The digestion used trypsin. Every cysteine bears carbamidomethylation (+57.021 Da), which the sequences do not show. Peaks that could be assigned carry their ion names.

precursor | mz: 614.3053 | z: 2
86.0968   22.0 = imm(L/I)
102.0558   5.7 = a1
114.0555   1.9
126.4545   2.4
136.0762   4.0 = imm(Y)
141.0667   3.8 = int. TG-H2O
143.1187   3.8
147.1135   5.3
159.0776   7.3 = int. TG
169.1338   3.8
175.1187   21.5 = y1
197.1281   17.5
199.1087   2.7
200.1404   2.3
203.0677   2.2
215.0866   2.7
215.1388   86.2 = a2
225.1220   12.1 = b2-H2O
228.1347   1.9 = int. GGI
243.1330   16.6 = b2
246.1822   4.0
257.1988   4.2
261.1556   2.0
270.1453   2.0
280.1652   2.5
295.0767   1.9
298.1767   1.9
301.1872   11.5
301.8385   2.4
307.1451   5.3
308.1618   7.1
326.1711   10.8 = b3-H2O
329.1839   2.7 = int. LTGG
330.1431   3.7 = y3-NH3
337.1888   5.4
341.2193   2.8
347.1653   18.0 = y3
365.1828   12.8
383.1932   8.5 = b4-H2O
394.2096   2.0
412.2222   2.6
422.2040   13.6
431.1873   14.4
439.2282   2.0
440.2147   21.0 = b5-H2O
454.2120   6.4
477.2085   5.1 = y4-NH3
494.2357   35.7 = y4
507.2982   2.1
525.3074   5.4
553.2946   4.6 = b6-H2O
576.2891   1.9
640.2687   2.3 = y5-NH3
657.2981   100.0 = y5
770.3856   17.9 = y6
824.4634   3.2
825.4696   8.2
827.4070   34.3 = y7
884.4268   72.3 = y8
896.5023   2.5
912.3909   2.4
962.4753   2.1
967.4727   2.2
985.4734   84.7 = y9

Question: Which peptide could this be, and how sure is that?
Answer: ELTGGIYFGDR
P(correct): 0.99

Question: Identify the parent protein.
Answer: 3-isopropylmalate dehydrogenase (LEU1, Q6TWC4), residues 138 to 148 (shared; other genes: 1).

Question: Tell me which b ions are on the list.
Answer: b2.

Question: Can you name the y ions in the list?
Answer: y1, y3, y4, y5, y6, y7, y8 and y9.

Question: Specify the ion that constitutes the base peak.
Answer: mz=657.2981; ion=y5; description=the last 5 residues (YFGDR), charge 1+